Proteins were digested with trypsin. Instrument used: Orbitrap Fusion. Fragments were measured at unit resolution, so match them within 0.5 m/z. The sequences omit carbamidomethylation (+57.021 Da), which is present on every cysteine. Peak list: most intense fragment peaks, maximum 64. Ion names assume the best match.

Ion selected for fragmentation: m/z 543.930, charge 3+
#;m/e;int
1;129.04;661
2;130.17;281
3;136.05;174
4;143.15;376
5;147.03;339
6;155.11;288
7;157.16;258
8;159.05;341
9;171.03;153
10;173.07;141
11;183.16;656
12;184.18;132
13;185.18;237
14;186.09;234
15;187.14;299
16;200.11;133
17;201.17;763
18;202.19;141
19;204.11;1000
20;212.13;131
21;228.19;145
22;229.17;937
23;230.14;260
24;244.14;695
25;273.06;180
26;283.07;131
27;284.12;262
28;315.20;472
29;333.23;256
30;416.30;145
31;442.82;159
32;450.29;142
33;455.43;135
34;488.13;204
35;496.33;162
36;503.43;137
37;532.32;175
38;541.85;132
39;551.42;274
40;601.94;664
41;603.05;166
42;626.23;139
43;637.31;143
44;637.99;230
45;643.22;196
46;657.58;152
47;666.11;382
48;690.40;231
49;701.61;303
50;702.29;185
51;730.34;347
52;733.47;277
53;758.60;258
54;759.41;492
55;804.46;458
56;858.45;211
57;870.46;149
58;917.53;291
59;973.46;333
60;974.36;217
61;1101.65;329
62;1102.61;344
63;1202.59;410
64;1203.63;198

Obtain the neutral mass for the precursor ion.
1628.768 Da, obtained as 3 × (m/z − 1.00728).

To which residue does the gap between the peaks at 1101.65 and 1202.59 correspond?
A residue mass of 101.05, that of threonine (T), matches the observed gap of 100.94.

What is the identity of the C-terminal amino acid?
Lysine, written K.

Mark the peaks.
147.03 -> y1, 204.11 -> y2, 333.23 -> y3, 496.33 -> y4, 643.22 -> y5, 730.34 -> y6, 858.45 -> y7, 973.46 -> y8, 1101.65 -> y10, 551.42 -> y10++, 1202.59 -> y11, 601.94 -> y11++, 637.31 -> y12++, 666.11 -> y13++, 701.61 -> y14++, 229.17 -> b2, 129.04 -> y1-H2O, 187.14 -> y2-NH3, 315.20 -> y3-H2O, 733.47 -> b15-H2O++, 201.17 -> a2, 136.05 -> imm Y, 974.36 -> y8 isotope, 1203.63 -> y11 isotope

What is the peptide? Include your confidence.
LDAGATGADKSFYEGK
Match probability: 0.99
Competing matches: none found

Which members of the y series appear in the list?
y1, y2, y3, y4, y5, y6, y7, y8, y10, y11, y12, y13 and y14.

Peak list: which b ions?
b2.

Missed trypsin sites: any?
1 missed: after K10.